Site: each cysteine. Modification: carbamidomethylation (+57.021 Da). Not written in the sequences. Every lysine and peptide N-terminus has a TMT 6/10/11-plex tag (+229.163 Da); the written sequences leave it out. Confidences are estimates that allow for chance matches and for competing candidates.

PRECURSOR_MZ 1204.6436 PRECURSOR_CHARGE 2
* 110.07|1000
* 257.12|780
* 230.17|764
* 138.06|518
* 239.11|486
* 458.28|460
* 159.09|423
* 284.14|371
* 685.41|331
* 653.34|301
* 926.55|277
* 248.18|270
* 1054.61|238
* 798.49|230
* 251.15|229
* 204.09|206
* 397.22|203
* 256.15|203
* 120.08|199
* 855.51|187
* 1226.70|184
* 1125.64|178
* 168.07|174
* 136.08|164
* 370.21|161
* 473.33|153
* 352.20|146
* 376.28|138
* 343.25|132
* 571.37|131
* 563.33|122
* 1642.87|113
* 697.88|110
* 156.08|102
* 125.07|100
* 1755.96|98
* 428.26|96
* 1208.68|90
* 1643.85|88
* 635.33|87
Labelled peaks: y2 +HT 257.12, y3 +L 370.21, y5 +PW 653.34, b1 +L 343.25, b2 +D 458.28, b3 +L 571.37, b4 +N 685.41, b5 +L 798.49, b6 +G 855.51, b7 +A 926.55, b8 +Q 1054.61, b9 +A 1125.64, b10 +T 1226.70, b13 +WTE 1642.87, b14 +L 1755.96, y2-H2O 239.11, y3-H2O 352.20, y5-H2O 635.33, b10-H2O 1208.68, internal LH 251.15, internal PW-CO 256.15, internal PW 284.14, internal LPW 397.22, imm. H 110.07, imm. W 159.09, tag ion 230.17
Likeliest peptide: LDLNLGAQATWTELPWLHT
Estimated confidence: confident
Formula: C109[13C]4H171N26[15N]O31; Precursor error: -0.5 ppm; Matched intensity: 76%; Bonds covered: 14 of 18; Species: Bos taurus; Observed mass: 2407.273 Da; Termini: one end was not made by the enzyme

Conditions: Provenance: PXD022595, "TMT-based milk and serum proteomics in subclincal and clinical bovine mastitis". Organism of origin: Bos taurus. Experimental condition: material: serum. Enzyme used for proteolysis: trypsin. Run on Q Exactive.